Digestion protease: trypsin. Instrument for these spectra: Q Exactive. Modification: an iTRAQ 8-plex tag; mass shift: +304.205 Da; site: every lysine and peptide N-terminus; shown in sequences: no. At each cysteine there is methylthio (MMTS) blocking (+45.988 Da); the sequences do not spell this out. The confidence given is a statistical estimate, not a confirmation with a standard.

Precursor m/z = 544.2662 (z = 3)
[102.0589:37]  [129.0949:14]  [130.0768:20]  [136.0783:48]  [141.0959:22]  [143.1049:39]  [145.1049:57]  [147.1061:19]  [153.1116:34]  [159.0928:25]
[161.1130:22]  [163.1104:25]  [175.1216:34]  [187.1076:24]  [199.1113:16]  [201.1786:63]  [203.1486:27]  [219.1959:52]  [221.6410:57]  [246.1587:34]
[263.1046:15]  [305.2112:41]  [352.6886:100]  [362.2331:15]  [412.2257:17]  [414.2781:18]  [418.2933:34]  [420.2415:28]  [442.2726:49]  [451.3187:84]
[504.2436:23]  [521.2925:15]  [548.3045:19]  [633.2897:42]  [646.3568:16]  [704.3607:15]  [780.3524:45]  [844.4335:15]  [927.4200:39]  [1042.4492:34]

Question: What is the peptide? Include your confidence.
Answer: HFDFFEEEAR, probability 99%

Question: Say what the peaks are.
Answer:
| m/z | ion |
|---|---|
| 175.1216 | y1 |
| 221.6410 | b1++ |
| 246.1587 | y2 |
| 305.2112 | tag ion |
| 352.6886 | b3++ |
| 414.2781 | a1 |
| 442.2726 | b1 |
| 504.2436 | y4 |
| 633.2897 | y5 |
| 704.3607 | b3 |
| 780.3524 | y6 |
| 927.4200 | y7 |
| 1042.4492 | y8 |

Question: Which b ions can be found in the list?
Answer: b1 and b3.

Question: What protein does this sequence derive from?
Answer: glycine--tRNA ligase (Lalb_Chr07g0195401, A0A6A4QBR9, Lupinus albus), residues 279 to 288.